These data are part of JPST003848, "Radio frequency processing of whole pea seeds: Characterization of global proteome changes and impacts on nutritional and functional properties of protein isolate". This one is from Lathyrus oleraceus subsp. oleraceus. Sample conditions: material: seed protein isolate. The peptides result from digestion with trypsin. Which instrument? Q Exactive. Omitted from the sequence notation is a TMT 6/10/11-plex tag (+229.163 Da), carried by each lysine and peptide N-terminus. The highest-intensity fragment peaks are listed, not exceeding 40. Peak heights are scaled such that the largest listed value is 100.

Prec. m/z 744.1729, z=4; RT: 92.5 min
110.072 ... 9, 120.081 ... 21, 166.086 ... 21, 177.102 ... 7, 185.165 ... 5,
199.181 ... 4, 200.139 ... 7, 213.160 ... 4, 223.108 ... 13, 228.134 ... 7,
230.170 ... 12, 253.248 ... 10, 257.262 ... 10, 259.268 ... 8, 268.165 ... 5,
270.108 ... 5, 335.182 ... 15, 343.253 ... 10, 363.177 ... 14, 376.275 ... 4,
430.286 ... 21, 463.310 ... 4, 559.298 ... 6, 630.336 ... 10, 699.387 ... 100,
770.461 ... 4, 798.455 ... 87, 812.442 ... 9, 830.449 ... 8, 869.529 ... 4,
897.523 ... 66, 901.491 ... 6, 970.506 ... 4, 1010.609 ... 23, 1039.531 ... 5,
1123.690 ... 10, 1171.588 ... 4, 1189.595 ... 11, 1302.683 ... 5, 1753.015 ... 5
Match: LSPGDVVIIPAGHPVAISASSNLNLVGF
Assignment confidence: strong
Modifications: only the fixed ones | Precursor error: +2.9 ppm | Share of listed intensity explained: 79% | Protein: Cupin type-1 domain-containing protein (KIW84_065582, A0A9D5ACP5) | Residues: 470-497 | Organism: Pisum sativum | Specificity: one end was not made by the enzyme | Order taken from the database: P3-D5, P10-A16, I17-V26
Peak labels:
110.07 imm(H)
120.08 imm(F)
166.09 y(1)
185.17 internal-VI-CO
200.14 internal-NL-CO
213.16 internal-VI
223.11 y(2)
228.13 internal-NL
230.17 intact tag
268.17 internal-PVA
270.11 internal-PGD
343.25 b(1)
363.18 internal-PAGH
430.29 b(2)
559.30 internal-PAGHPV
699.39 b(5)
770.46 a(6)
798.46 b(6)
869.53 a(7)
897.52 b(7)
1010.61 b(8)
1123.69 b(9)
1753.02 b(16)